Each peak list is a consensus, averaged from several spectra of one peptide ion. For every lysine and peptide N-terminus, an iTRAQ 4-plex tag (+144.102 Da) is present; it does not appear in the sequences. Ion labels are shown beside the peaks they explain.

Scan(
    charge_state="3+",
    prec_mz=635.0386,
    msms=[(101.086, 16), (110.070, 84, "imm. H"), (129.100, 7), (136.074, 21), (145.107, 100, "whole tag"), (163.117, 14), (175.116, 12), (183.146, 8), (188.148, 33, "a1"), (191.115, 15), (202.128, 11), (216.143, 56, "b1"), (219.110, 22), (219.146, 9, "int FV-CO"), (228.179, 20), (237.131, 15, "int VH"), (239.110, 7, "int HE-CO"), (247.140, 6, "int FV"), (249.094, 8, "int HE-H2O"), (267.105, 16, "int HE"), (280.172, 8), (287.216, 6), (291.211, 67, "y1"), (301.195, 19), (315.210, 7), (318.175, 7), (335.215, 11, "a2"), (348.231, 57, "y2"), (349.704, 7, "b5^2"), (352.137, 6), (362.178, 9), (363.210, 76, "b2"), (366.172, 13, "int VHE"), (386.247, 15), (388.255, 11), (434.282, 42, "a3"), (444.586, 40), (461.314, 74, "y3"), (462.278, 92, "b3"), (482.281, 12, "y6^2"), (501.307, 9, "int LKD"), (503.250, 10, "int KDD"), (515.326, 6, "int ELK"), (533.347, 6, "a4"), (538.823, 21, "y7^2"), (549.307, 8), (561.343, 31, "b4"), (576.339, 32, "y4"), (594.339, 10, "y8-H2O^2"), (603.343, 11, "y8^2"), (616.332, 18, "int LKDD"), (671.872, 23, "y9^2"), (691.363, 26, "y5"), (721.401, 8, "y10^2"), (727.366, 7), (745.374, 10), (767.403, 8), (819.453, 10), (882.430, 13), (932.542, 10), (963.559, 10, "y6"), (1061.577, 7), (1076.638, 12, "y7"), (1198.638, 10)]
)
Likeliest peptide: AFVVHELKDDLGK
How sure: secure, 99%
PTMs: only the fixed ones
Formula: C79[13C]9H143N20[15N]3O23
Intensity explained: 74%
Bonds covered: 12 of 12
Source protein: Superoxide dismutase [Cu-Zn] 2, chloroplastic (CSD2, O78310)
Protein positions: 178-190
Organism: Arabidopsis thaliana
Stretches of unproven order: none

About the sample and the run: Source organism: Arabidopsis thaliana. MS2 fragmentation method: HCD.